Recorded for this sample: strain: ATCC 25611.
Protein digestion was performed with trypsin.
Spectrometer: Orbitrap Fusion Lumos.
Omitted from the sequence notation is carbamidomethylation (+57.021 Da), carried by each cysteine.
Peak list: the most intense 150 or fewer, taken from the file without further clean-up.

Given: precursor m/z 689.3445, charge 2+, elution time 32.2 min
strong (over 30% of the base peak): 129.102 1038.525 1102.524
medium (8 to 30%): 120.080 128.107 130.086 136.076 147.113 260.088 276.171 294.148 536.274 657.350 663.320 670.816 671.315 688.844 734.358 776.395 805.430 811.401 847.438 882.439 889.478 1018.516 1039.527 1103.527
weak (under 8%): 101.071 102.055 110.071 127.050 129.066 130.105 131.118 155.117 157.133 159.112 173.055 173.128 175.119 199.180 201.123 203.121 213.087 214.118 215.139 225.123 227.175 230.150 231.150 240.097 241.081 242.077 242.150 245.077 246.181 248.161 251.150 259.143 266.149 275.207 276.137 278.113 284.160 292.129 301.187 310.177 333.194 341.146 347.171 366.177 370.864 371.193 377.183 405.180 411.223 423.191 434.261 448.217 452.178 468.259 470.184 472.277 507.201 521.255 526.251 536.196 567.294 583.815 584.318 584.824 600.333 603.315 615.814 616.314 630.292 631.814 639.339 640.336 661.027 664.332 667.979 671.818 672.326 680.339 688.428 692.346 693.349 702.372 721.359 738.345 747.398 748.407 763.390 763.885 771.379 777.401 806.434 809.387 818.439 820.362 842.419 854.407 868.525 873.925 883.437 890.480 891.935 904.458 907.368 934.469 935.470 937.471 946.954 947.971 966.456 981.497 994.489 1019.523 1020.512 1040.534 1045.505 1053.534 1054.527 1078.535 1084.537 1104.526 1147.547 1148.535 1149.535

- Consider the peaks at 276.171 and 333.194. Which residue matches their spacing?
  Spacing 57.023 -> glycine (G), residue mass 57.021.

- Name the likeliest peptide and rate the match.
  * FKGYAFQIEM(+15.99)K, probability 0.99

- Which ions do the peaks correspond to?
  y1-H2O = 129.102; y9-CH4SO = 1038.525; y9 = 1102.524; y1 = 147.113; b2 = 276.171; y9 isotope = 1103.527; y9-CH4SO isotope = 1039.527; y7 = 882.439; immonium F = 120.080; y2 = 294.148; y6 = 811.401; y1-NH3 = 130.086; precursor-CH4SO²⁺ = 657.350; immonium Y = 136.076; y4 = 536.274; y7-CH4SO = 818.439; precursor-H2O²⁺ = 680.339; y10²⁺ = 615.814; y2-CH4SO = 230.150; y3-H2O = 405.180; y3 = 423.191; y10²⁺ isotope = 616.314; y7 isotope = 883.437; y10-CH4SO²⁺ isotope = 584.318; y4-CH4SO = 472.277; immonium Q = 101.071; b9 = 1084.537; y5 = 664.332; y5-CH4SO = 600.333; int QIE = 371.193; y10-CH4SO²⁺ = 583.815; y6-CH4SO = 747.398; y10-CH4SO²⁺ 2nd isotope = 584.824; y9 2nd isotope = 1104.526; y2-H2O = 276.137; int AFQ = 347.171; y8 = 1045.505; int GYA = 292.129; b5 = 567.294; b7 = 842.419; y9-CH4SO 2nd isotope = 1040.534; immonium E = 102.055; y6-CH4SO isotope = 748.407; y1-H2O isotope = 130.105; b2-NH3 = 259.143; b3 = 333.194
Likely interfering peptide: GDSVELHIDTYK, 2+, precursor 688.84. Ions: b2 = 173.055; b3 = 260.088; y2 = 310.177; y3 = 411.223; y4 = 526.251; y5 = 639.339; b7 = 738.345; y6 = 776.395; y7 = 889.478; b9 = 966.456; y8 = 1018.516